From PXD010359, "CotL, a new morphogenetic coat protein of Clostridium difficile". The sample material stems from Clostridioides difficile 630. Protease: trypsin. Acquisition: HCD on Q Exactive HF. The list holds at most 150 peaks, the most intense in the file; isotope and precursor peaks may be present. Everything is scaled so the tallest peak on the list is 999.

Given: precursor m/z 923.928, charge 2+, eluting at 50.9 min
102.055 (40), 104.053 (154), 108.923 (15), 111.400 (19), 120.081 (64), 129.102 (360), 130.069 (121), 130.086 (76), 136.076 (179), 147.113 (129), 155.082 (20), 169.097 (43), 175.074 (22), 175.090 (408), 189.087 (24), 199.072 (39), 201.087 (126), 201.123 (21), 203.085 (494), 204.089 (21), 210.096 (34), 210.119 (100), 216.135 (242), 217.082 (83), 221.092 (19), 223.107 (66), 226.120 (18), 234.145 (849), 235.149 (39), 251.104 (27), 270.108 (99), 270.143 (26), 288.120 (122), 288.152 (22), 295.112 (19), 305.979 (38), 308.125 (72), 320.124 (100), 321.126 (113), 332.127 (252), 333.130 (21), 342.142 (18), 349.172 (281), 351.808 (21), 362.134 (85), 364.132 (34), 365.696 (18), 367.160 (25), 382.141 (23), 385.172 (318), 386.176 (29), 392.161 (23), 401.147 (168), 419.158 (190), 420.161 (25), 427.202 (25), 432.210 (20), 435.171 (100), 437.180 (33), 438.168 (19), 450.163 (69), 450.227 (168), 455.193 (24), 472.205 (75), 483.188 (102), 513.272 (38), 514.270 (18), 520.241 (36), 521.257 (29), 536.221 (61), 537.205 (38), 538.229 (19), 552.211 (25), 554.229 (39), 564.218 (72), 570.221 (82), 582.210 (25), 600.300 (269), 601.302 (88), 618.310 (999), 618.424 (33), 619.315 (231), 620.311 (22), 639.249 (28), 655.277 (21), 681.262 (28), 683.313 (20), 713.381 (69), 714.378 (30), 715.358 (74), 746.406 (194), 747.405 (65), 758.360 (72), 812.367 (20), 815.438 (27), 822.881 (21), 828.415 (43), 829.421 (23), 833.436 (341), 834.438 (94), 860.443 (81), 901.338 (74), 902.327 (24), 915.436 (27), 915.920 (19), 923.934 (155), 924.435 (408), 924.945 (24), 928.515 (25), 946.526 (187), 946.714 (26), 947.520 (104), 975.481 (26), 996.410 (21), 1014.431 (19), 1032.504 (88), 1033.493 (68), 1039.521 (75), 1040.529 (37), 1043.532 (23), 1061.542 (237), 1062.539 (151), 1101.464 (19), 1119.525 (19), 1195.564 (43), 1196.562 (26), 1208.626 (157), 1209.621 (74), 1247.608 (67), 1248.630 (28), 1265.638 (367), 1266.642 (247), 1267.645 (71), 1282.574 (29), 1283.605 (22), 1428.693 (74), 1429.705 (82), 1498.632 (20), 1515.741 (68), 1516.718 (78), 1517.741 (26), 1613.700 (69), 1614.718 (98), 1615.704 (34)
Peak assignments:
147.113 y1
234.145 y2
349.172 y3
450.227 y4
521.257 y5
618.310 y6
746.406 y7
833.436 y8
946.526 y9
1061.542 y10
1208.626 y11
1265.638 y12
1428.693 y13
1515.741 y14
758.360 y14++
822.881 y15++
203.085 b2
332.127 b3
419.158 b4
639.249 b6
901.338 b8
1014.431 b9
1101.464 b10
1613.700 b15
129.102 y1-H2O
130.086 y1-NH3
216.135 y2-H2O
432.210 y4-H2O
600.300 y6-H2O
815.438 y8-H2O
928.515 y9-H2O
1043.532 y10-H2O
1247.608 y12-H2O
1248.630 y12-NH3
401.147 b4-H2O
564.218 b5-H2O
996.410 b9-H2O
175.090 a2
923.934 precursor++
169.097 int(PA)
189.087 int(ES-CO)
199.072 int(ES-H2O)
201.087 int(AE)
201.123 int(IS)
217.082 int(ES)
221.092 int(YG)
223.107 int(SY-CO)
251.104 int(SY)
270.108 int(AES-H2O)
270.143 int(PAT)
288.120 int(AES)
308.125 int(SYG)
320.124 int(GFD)
385.172 int(PATN(deam))
455.193 int(SYGF)
472.205 int(PATN(deam)S)
483.188 int(YGFD)
102.055 imm E
104.053 imm M
120.081 imm F
136.076 imm Y
204.089 b2 13C
235.149 y2 13C
333.130 b3 13C
386.176 int(PATN(deam)) 13C
420.161 b4 13C
601.302 y6-H2O 13C
619.315 y6 13C
747.405 y7 13C
834.438 y8 13C
1062.539 y10 13C
1209.621 y11 13C
1266.642 y12 13C
1267.645 y12 13C2
1429.705 y13 13C
Candidates:
#1 MAESYGFDISKPATN(deam)SK (confidence 99%)
Calculated mass: 1845.8455 Da; Cleavages seen: 15 of 16; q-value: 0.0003; Organism: Clostridioides difficile; Neutral mass: 1845.841 Da; Order not fixed by the main ion series: M1-A2